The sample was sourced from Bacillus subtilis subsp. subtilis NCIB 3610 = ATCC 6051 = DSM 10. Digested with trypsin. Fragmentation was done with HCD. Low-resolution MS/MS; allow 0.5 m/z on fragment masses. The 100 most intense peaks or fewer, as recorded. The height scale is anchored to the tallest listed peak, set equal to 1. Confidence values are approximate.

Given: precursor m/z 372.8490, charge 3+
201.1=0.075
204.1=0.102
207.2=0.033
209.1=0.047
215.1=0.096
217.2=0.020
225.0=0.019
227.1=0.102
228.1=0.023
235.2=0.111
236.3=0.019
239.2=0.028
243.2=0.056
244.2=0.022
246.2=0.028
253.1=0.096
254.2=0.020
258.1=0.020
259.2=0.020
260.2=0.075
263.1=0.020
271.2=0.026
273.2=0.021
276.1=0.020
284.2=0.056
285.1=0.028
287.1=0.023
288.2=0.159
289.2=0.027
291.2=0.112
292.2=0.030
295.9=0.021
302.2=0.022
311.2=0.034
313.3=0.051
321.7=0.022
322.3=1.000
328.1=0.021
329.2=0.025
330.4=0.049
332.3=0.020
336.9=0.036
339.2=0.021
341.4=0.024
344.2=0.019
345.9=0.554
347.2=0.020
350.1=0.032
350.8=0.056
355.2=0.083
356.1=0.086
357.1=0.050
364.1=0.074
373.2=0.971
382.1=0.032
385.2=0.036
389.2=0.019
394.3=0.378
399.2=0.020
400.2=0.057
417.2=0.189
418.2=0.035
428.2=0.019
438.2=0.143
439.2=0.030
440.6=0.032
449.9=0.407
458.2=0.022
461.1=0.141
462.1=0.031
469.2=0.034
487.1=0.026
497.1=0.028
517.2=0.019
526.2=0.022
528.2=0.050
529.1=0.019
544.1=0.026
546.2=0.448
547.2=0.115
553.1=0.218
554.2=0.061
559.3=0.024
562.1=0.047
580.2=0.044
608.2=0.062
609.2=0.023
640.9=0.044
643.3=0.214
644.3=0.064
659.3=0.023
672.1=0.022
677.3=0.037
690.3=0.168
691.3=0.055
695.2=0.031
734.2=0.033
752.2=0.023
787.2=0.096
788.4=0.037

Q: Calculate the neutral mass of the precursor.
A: It is 1115.525 Da, since (m/z − 1.00728) × 3 gives that value.

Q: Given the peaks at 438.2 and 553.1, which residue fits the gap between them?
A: They sit 114.9 apart, and that matches aspartate (D) (residue mass 115.0).

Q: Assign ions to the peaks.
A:
345.9  y6++
546.2  b5-H2O
449.9  y8-H2O++
394.3  y7++
553.1  y5
690.3  y6
438.2  y4
547.2  b5-H2O M+1
291.2  y3
204.1  y2
787.2  y7
201.1  b2
554.2  y5 M+1
691.3  y6 M+1
788.4  y7 M+1
439.2  y4 M+1

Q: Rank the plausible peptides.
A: SLEPHDFSGK (high)

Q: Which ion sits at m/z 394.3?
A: Peak m/z 394.3 -> y7++: the last 7 residues (PHDFSGK), charge 2+.

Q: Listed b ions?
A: b2.

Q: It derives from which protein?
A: Uncharacterized protein YjjA (yjjA, O34394), residues 129 to 138.